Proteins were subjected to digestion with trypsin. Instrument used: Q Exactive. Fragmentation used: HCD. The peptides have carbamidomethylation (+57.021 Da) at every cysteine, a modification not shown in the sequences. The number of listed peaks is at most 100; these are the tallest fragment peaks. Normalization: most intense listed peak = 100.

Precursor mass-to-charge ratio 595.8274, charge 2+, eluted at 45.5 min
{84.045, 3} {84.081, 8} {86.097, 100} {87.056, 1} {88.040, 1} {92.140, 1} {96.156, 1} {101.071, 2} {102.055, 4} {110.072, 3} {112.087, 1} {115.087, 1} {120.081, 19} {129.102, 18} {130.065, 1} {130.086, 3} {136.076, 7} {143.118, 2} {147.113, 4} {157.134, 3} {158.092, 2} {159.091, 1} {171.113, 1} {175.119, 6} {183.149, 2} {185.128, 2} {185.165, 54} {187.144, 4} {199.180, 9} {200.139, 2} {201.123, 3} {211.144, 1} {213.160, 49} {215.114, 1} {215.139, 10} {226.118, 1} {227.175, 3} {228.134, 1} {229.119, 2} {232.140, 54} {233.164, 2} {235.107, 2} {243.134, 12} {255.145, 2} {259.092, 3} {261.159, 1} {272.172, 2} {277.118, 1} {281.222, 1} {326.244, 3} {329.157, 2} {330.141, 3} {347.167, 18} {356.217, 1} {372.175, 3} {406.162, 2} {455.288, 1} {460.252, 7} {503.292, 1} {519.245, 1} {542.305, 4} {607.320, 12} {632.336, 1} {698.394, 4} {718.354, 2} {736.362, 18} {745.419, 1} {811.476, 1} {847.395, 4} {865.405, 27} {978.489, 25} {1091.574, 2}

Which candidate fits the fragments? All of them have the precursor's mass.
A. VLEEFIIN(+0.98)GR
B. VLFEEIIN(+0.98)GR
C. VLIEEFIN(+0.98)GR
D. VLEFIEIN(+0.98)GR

C, sequence VLIEEFIN(+0.98)GR. For the b and y ions, the match counts are 7 for A, 7 for B, 12 for C and 7 for D.

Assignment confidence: confident, 99%
Annotation: 84.045 is imm(E-H2O); 86.097 is imm(L/I); 102.055 is imm(E); 112.087 is imm(R-NH3); 120.081 is imm(F); 158.092 is y1-NH3; 175.119 is y1; 185.165 is a2; 199.180 is internal LI-CO; 201.123 is internal IN(+0.98)-CO; 213.160 is b2; 215.114 is y2-NH3; 215.139 is internal IE-CO; 227.175 is internal LI; 229.119 is internal IN(+0.98); 232.140 is y2; 233.164 is internal FI-CO; 243.134 is internal IE; 259.092 is internal EE; 261.159 is internal FI; 277.118 is internal EF; 326.244 is b3; 329.157 is y3-H2O; 330.141 is y3-NH3; 347.167 is y3; 356.217 is internal LIE; 372.175 is internal IEE; 406.162 is internal EEF; 455.288 is b4; 460.252 is y4; 519.245 is internal IEEF; 607.320 is y5; 718.354 is y6-H2O; 736.362 is y6; 847.395 is y7-H2O; 865.405 is y7; 978.489 is y8; 1091.574 is y9